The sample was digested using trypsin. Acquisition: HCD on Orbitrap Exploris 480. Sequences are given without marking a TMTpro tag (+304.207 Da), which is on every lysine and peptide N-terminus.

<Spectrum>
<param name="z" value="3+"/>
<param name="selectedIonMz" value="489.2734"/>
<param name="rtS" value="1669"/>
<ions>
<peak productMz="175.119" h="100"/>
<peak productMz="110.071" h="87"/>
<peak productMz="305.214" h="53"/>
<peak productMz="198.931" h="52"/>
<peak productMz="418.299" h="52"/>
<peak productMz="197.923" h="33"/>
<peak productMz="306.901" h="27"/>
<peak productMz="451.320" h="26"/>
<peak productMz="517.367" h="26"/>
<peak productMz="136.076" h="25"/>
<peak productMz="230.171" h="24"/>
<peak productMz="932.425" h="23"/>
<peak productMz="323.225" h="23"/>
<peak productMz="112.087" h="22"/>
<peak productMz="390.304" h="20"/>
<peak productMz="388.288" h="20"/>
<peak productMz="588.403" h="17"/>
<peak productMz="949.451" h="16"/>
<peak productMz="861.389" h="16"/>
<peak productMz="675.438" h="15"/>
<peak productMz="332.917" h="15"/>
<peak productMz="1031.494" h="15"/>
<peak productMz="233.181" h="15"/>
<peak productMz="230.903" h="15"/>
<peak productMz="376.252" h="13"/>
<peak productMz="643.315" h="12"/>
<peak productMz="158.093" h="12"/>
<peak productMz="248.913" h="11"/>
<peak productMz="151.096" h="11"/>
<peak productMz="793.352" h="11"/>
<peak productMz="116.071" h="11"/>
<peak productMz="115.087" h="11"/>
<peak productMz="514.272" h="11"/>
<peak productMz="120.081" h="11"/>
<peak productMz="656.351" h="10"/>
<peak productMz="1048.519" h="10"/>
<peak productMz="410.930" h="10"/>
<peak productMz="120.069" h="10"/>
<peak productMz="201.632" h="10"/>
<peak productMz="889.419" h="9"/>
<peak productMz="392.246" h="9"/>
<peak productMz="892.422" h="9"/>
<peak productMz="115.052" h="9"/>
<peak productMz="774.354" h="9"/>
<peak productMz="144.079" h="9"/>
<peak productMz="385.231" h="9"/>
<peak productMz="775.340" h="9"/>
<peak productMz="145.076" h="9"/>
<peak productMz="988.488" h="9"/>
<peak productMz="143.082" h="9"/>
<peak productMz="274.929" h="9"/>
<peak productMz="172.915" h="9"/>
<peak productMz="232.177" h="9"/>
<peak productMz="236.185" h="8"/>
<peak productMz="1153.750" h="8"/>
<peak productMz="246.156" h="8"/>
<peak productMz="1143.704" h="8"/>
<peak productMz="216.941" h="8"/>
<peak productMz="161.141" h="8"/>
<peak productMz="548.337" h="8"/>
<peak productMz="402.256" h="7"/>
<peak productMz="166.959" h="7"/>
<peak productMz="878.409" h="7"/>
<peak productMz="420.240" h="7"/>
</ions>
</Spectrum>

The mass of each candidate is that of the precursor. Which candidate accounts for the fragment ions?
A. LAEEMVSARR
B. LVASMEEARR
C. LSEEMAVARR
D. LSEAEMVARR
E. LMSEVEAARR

B
b and y ions matched: 5 for A, 10 for B, 5 for C, 5 for D and 5 for E.

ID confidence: 0.99
Peak assignments: y1 = 175.12; y3 = 402.26; y3^2 = 201.63; y7 = 878.41; y8 = 949.45; y9 = 1048.52; b1 = 418.30; b2 = 517.37; b3 = 588.40; b4 = 675.44; y1-NH3 = 158.09; y3-NH3 = 385.23; y4-NH3 = 514.27; y5-NH3 = 643.32; y6-NH3 = 774.35; y7-NH3 = 861.39; y8-NH3 = 932.43; y9-NH3 = 1031.49; a1 = 390.30; imm R-NH3 = 112.09; tag ion = 305.21